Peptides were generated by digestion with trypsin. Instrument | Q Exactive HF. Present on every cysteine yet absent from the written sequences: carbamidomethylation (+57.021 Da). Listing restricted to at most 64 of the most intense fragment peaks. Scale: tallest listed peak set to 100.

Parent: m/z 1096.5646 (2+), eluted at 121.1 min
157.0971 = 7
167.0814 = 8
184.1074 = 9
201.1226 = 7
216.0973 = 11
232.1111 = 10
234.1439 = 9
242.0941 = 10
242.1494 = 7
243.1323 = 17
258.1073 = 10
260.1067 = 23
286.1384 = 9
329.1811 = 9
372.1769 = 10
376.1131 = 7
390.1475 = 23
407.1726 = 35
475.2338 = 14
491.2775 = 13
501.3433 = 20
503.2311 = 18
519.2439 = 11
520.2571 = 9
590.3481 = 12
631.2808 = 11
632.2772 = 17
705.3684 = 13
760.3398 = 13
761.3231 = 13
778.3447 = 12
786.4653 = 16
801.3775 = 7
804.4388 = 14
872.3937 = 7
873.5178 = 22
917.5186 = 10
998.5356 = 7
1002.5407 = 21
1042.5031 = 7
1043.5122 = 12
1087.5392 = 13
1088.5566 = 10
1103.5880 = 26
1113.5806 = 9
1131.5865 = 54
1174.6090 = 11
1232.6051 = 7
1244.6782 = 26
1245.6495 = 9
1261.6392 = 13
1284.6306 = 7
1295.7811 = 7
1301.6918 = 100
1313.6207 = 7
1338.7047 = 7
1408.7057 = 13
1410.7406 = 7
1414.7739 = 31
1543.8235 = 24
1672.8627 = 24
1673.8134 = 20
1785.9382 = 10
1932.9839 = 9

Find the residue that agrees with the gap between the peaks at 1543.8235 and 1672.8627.
A residue mass of 129.0426, that of glutamate (E), matches the observed gap of 129.0392.

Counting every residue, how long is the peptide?
Residues: 19.

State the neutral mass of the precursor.
Mass (neutral) 2191.115 Da, computed as (m/z − 1.00728) × 2.

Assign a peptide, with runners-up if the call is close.
QMFLEELGIEESGLDQLIK
Certainty: 99%

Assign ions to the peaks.
501.3433: y4
786.4653: y7
873.5178: y8
1002.5407: y9
1131.5865: y10
1244.6782: y11
1301.6918: y12
1414.7739: y13
1543.8235: y14
1672.8627: y15
1785.9382: y16
1932.9839: y17
260.1067: b2
407.1726: b3
520.2571: b4
778.3447: b6
1113.5806: y10-18
242.0941: b2-18
390.1475: b3-17
503.2311: b4-17
631.2808: b5-18
632.2772: b5-17
760.3398: b6-18
761.3231: b6-17
1043.5122: b9-18
232.1111: a2
1087.5392: prec-18^2
242.1494: int(QL)
243.1323: int(LE)
372.1769: int(LEE)
519.2439: int(FLEE)
Probable co-eluting peptide: GVEMDAYEVGQEVKVEIFSAGEIVDVTGVSK [z=3] - b2 157.0971, y2 234.1439, b3 286.1384, y5 491.2775, y6 590.3481, y8 804.4388, y11 1103.5880